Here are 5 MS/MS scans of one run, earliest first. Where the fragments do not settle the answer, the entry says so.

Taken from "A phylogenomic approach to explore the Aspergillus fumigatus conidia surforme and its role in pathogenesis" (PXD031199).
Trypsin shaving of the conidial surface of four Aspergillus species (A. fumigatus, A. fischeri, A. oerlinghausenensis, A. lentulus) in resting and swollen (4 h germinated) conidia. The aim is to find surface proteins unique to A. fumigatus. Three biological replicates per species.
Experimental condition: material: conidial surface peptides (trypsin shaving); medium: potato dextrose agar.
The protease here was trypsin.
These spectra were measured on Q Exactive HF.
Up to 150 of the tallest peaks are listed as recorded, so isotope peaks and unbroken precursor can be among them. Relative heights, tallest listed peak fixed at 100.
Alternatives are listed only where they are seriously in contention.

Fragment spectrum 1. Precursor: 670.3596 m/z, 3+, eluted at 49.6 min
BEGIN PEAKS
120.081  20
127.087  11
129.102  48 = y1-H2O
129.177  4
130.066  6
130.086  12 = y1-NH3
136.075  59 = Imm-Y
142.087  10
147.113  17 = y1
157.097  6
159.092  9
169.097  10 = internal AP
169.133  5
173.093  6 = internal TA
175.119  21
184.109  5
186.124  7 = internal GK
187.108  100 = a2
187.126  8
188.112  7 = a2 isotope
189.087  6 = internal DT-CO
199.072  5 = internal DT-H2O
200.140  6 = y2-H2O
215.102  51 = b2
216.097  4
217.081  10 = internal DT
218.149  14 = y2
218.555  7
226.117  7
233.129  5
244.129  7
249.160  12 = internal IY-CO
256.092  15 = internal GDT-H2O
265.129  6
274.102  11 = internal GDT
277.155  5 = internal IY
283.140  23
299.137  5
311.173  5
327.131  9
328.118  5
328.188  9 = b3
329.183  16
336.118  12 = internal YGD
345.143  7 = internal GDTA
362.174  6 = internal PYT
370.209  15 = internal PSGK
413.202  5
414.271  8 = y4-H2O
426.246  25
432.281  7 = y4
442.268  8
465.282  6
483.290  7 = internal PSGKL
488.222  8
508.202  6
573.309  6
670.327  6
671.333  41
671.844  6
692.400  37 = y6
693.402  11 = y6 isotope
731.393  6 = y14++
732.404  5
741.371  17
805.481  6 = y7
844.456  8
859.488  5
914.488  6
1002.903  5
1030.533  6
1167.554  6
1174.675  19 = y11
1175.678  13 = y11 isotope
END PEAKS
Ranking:
1. DVIYGDTAPSGKLPYTIAK - confident

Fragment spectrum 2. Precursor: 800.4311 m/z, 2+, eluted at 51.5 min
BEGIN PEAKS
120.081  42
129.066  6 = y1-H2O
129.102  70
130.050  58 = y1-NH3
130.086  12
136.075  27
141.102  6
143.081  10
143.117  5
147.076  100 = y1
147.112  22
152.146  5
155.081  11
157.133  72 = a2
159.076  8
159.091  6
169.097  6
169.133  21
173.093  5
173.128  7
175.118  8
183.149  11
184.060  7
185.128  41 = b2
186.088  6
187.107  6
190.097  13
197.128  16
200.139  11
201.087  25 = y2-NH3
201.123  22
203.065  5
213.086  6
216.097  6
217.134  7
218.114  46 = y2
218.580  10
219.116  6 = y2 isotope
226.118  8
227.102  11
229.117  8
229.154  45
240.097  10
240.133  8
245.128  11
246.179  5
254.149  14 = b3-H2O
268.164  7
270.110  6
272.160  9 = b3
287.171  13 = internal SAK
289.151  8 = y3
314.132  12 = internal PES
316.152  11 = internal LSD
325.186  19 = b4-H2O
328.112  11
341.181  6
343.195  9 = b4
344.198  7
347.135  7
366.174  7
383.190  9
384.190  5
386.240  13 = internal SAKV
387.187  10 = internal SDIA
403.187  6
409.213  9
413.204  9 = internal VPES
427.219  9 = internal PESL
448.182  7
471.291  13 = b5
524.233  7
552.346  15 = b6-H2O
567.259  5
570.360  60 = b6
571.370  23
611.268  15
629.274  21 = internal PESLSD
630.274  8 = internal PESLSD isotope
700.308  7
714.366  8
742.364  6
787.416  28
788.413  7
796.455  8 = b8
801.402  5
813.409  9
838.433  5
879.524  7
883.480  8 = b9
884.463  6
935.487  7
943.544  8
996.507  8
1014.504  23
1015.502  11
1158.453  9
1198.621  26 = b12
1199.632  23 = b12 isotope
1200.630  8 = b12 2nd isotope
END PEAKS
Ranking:
1. AISAKVPESLSDIAAQ - confident

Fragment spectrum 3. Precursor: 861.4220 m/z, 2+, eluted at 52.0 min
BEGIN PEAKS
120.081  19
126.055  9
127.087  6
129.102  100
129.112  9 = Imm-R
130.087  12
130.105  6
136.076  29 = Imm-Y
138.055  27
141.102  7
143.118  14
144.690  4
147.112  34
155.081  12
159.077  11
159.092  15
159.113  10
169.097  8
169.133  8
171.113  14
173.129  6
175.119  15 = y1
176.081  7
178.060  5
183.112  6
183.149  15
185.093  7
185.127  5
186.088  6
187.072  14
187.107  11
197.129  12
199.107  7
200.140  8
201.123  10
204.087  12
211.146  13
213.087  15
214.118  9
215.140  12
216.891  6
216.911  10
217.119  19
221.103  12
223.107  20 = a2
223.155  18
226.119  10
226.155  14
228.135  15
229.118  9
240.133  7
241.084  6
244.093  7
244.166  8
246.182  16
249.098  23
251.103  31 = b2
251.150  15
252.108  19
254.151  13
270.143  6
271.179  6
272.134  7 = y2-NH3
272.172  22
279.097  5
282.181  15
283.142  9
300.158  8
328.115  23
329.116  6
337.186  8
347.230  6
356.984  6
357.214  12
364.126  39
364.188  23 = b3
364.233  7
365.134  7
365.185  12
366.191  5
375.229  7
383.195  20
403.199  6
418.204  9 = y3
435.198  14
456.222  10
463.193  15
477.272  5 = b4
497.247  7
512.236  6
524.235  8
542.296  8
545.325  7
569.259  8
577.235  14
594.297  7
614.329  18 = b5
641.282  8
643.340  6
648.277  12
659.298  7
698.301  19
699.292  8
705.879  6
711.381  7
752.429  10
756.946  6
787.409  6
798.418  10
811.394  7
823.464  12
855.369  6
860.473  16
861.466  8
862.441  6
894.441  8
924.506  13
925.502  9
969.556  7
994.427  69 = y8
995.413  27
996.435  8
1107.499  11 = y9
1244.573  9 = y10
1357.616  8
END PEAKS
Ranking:
1. SYIIHIPSNYDENR selected as M+1 - confident

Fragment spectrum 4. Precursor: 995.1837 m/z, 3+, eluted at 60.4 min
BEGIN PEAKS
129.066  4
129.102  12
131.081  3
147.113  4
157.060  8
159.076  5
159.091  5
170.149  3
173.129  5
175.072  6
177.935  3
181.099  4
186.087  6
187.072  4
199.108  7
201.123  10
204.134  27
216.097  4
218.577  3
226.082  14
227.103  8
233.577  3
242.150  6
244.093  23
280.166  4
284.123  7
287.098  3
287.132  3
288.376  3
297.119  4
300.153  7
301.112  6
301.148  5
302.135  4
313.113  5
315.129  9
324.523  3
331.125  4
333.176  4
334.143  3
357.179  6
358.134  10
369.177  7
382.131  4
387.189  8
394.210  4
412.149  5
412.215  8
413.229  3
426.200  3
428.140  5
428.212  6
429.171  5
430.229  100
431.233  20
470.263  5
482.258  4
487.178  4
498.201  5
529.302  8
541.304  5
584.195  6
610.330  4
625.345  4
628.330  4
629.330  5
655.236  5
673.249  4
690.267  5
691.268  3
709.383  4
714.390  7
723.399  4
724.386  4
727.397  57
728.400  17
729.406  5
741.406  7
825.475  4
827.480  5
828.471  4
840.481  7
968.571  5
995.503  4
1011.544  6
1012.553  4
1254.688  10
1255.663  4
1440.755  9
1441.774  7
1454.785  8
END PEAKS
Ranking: no reliable match

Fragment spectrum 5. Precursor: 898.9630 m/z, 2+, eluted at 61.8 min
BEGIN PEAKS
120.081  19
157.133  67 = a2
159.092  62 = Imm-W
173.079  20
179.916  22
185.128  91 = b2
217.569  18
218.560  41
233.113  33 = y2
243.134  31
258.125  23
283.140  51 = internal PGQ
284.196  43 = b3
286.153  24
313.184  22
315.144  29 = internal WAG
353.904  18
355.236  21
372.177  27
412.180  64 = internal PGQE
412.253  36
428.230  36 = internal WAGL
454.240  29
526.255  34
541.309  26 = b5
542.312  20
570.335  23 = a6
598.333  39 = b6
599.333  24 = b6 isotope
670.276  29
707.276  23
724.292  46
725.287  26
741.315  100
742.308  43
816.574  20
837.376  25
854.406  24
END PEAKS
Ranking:
1. AIVWAGLPGQESGNALVD - possible